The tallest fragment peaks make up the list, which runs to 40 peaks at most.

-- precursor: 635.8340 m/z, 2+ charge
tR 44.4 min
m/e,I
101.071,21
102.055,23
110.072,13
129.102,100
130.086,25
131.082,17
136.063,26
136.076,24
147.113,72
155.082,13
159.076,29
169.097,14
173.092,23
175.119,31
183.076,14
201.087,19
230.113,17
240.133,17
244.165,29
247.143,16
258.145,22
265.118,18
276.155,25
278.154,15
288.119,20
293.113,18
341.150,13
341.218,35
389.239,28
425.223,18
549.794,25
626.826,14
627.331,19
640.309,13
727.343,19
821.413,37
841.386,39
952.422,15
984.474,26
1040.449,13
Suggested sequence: [Gln->pyro-Glu]-QQTANKVEIEK - fairly confident, 90%
Modified residues: cyclisation to pyroglutamate on the N-terminus | Theoretical neutral mass: 1269.6565 Da | Error: -2.4 ppm | Share of listed intensity explained: 37% | Cleavages seen: 4 of 10 | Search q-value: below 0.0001 | Measured neutral mass: 1269.653 Da
Labelled peaks:
ion	m/z
imm Q	101.071
imm E	102.055
y1-H2O	129.102
y1-NH3	130.086
y1	147.113
y2-H2O	258.145
y2	276.155
b3	341.150
y3	389.239
parent-H2O^2	626.826
parent-NH3^2	627.331

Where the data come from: Species listed for the study: Homo sapiens and Mus musculus. The proteins underwent trypsin digestion. What were the spectra measured on? Q Exactive.